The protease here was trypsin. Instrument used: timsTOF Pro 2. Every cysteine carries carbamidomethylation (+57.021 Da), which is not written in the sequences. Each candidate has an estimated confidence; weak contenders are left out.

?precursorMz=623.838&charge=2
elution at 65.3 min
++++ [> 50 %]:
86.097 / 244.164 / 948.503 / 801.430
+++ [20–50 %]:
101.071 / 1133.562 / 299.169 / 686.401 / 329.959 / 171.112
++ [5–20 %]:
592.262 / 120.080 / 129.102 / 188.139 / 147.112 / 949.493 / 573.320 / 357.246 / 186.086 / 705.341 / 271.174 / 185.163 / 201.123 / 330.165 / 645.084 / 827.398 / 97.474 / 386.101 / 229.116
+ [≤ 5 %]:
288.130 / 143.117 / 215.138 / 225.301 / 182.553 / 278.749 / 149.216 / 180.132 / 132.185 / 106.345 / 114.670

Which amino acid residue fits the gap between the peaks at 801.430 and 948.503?
The gap is 147.073, which matches phenylalanine (F), residue mass 147.068.

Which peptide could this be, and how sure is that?
LGQFDLTDIPK
Posterior probability: 0.99

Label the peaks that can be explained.
86.10 immonium L/I, 101.07 immonium Q, 120.08 immonium F, 129.10 y1-H2O, 143.12 a2, 147.11 y1, 171.11 b2, 186.09 int. GQ, 201.12 int. DL-CO, 215.14 int. LT, 229.12 int. DL, 244.16 y2, 271.17 a3, 299.17 b3, 330.17 int. DLT, 357.25 y3, 573.32 y5, 686.40 y6, 801.43 y7, 948.50 y8

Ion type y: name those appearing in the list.
y1, y2, y3, y5, y6, y7 and y8.

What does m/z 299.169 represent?
m/z 299.169 = b3; the first 3 residues (LGQ), charge 1+.